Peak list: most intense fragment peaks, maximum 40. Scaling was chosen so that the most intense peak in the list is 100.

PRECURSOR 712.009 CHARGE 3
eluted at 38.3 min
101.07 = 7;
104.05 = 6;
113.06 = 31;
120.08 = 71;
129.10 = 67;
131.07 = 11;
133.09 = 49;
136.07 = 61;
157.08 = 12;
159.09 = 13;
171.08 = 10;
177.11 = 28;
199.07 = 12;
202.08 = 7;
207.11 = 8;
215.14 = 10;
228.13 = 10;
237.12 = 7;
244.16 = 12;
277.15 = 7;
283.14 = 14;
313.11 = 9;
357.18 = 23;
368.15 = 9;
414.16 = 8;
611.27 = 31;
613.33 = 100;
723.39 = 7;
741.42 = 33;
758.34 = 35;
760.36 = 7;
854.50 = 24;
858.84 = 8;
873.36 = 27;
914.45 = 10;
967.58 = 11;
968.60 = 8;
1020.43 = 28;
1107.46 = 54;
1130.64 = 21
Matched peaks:
m/z 120.08: imm F
m/z 136.07: imm Y
m/z 228.13: b2
m/z 357.18: b3
m/z 611.27: y5
m/z 758.34: y6
m/z 873.36: y7
m/z 914.45: b9
m/z 1020.43: y8
m/z 1107.46: y9
Candidates:
1. LNEISGVSNISFDFYDTGR - 0.90
Chemical formula: C94H140N24O33; Cleavages seen: 8 of 18; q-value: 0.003; Neutral mass: 2133.005 Da

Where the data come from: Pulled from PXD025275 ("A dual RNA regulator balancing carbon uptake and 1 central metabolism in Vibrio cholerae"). Origin (species): Vibrio cholerae O1 biovar El Tor str. N16961. Conditions of this sample: material: cell lysate immunoprecipitate; genotype: wild type with empty vector control; treatment: anti-FLAG pull-down; medium: LB; time: mid-log phase. Digested with trypsin. Instrument: Q Exactive Plus (fragmentation by HCD).